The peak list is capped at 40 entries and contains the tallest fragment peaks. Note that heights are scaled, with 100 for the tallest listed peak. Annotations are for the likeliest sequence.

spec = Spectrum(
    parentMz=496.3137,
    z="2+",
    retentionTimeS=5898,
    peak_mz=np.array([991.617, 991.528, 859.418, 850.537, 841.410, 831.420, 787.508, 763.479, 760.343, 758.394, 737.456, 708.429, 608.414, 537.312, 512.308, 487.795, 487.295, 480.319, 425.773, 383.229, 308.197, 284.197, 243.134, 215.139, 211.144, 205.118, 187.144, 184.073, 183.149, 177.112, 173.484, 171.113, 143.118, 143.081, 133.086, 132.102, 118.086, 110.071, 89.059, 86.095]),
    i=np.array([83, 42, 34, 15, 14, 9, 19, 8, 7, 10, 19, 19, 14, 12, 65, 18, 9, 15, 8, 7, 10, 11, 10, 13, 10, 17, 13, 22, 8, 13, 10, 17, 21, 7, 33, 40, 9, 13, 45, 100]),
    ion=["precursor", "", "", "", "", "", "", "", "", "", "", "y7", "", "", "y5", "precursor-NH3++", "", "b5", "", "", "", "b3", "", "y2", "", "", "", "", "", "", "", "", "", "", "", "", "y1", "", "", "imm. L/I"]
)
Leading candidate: VLAPVTPVPV
Estimated confidence: good, 90%
Modifications: none | Explained intensity: 39% | Bonds covered: 4 of 9 | Precursor neutral mass: 990.613 Da | Stretches of unproven order: V1-A3, P4-V5, T6-V8

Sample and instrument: Species of origin: Homo sapiens. Sample details: run type: fraction series; strain: SK-N-MC expressing HLA-A*02:01; material: cells; health: Ewing sarcoma; treatment: untreated; extract: HLA class I peptides (bb7.2 immunoprecipitation); fraction: 10. A protease was not used on the sample before the peptides were measured. Instrument for these spectra: Orbitrap Fusion.